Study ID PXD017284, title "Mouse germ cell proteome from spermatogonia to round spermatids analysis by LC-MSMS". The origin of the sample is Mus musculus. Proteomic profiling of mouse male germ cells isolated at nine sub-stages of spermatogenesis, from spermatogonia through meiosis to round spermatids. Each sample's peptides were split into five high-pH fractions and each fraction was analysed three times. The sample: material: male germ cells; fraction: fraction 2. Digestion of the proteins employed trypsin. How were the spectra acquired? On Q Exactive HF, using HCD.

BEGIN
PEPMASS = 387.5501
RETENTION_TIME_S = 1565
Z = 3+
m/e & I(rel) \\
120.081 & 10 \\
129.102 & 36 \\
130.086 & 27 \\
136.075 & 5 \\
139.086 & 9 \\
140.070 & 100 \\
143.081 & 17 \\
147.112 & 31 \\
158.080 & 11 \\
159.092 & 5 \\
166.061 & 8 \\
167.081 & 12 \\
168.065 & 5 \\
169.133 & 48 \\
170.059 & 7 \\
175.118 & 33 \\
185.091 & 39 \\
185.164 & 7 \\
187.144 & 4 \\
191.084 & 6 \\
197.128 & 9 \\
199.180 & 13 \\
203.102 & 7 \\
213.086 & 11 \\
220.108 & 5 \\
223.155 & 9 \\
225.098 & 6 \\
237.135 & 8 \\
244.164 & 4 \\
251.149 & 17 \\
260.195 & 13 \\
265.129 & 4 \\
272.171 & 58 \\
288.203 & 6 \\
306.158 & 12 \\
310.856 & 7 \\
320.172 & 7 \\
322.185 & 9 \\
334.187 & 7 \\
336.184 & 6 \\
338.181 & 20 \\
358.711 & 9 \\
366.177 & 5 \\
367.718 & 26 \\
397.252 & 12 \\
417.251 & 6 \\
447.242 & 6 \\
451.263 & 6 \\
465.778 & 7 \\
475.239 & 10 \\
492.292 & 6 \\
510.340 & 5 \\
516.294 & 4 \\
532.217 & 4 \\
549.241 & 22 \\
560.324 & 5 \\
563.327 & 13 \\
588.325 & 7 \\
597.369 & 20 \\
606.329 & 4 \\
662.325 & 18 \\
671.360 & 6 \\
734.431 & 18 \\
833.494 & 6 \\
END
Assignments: y1-H2O at 129.102, y1-NH3 at 130.086, y1 at 147.112, a2 at 203.102, b2-H2O at 213.086, y2 at 260.195, y8^3 at 310.856, int(HSL-H2O) at 320.172, int(PVH) at 334.187, int(HSL) at 338.181, y6-H2O^2 at 358.711, y6^2 at 367.718, y3 at 397.252, y7^2 at 417.251, int(SLHL) at 451.263, y8^2 at 465.778, int(HSLH) at 475.239, y4 at 510.340, y9^2 at 516.294, y5 at 597.369, int(PVHSLH) at 671.360, y6 at 734.431, y7 at 833.494
Best match: ETPVHSLHLK
Match confidence: confident
Modified residues: none
Error: -5.6 ppm
Backbone bonds with an ion: 9 of 9
Protein's organism: Mus musculus
Residues the ladder does not order: none